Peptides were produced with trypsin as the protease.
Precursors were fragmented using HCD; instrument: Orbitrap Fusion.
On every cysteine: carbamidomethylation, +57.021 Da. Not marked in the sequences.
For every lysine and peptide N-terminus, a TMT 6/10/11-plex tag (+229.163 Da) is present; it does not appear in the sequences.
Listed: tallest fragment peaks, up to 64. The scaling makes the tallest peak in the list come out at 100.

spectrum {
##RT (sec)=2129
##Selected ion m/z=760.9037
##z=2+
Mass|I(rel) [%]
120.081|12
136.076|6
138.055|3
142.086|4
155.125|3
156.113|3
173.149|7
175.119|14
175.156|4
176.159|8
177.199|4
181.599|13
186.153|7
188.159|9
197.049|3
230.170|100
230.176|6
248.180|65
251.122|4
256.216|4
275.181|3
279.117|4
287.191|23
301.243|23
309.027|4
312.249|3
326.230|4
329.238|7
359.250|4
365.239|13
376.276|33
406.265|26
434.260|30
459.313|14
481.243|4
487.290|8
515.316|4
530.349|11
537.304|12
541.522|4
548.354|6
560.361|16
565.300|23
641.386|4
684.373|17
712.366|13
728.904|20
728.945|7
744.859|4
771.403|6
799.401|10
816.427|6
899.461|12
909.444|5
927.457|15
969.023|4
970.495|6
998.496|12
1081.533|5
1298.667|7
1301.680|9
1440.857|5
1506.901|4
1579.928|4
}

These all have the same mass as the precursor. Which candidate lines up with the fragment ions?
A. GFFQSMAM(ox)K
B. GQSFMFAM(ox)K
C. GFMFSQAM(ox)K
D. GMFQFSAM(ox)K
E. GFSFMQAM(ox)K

Which one? C, GFMFSQAM(ox)K.

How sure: secure
Peak annotations: y1 (376.276), b1 (287.191), b2 (434.260), b3 (565.300), b4 (712.366), b5 (799.401), b6 (927.457), b7 (998.496), y1-NH3 (359.250), y2-CH4SO (459.313), y3-CH4SO (530.349), b6-H2O (909.444), b8-CH4SO (1081.533), a2 (406.265), a3 (537.304), a4 (684.373), a5 (771.403), a6 (899.461), a7 (970.495), p-CH4SO++ (728.904), imm F (120.081), cleaved tag (230.170)